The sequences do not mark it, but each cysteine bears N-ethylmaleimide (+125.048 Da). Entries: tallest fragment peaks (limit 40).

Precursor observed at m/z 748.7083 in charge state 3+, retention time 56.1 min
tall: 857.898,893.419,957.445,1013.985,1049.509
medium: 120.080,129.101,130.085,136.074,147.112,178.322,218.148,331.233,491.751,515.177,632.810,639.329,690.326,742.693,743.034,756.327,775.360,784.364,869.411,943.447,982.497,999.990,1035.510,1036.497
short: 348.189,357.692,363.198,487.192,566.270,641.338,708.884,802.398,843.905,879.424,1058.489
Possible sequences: {"NVDRRPPWQDDSTFAQLAK": "99%"}
Calculated mass: 2243.1083 Da
Share of listed intensity explained: 67%
Bonds covered: 10 of 18
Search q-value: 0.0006
Neutral mass: 2243.103 Da
Order taken from the database: N1-D3, P6-D10, S12-T13
Peak annotations: [(147.112, "y1+"), (218.148, "y2+"), (331.233, "y3+"), (802.398, "y14++"), (639.329, "y16+++"), (641.338, "b5+"), (632.810, "b10++"), (690.326, "b11++"), (784.364, "b13++"), (857.898, "b14++"), (893.419, "b15++"), (957.445, "b16++"), (1013.985, "b17++"), (1049.509, "b18++"), (129.101, "y1-H2O+"), (130.085, "y1-NH3+"), (775.360, "b13-H2O++"), (742.693, "p-H2O+++"), (743.034, "p-NH3+++"), (120.080, "imm F")]

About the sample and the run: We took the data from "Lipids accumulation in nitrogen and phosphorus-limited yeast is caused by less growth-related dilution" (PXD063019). The study's record names Yarrowia lipolytica and Rhodotorula toruloides. The peptides come from proteins digested with trypsin. Method used for fragmentation: HCD.